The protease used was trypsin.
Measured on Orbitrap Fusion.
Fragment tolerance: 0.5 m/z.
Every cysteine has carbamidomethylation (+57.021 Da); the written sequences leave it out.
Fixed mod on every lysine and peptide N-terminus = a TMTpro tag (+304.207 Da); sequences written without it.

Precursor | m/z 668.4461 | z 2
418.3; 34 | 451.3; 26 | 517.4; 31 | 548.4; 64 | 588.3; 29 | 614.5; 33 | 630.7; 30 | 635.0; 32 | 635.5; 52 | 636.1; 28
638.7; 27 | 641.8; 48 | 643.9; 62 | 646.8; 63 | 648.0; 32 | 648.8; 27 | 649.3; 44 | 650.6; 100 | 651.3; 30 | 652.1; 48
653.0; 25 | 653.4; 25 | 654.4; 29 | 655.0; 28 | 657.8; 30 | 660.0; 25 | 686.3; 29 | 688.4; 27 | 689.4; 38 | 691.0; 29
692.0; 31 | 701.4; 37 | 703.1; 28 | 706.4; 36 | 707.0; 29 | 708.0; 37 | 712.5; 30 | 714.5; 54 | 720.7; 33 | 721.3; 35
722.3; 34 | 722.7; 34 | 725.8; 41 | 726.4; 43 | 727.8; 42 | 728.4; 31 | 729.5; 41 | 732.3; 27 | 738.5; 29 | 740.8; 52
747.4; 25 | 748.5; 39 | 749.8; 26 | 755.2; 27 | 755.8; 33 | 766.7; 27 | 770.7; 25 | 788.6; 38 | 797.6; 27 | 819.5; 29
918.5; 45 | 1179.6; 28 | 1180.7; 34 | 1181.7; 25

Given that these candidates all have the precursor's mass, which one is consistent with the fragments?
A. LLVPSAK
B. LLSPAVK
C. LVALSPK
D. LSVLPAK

Chosen: C (LVALSPK).

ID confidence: firm
Peak assignments: 418.3 is b1+ | 451.3 is y1+ | 517.4 is b2+ | 548.4 is y2+ | 588.3 is b3+ | 635.5 is y3+ | 701.4 is b4+ | 748.5 is y4+ | 788.6 is b5+ | 819.5 is y5+ | 918.5 is y6+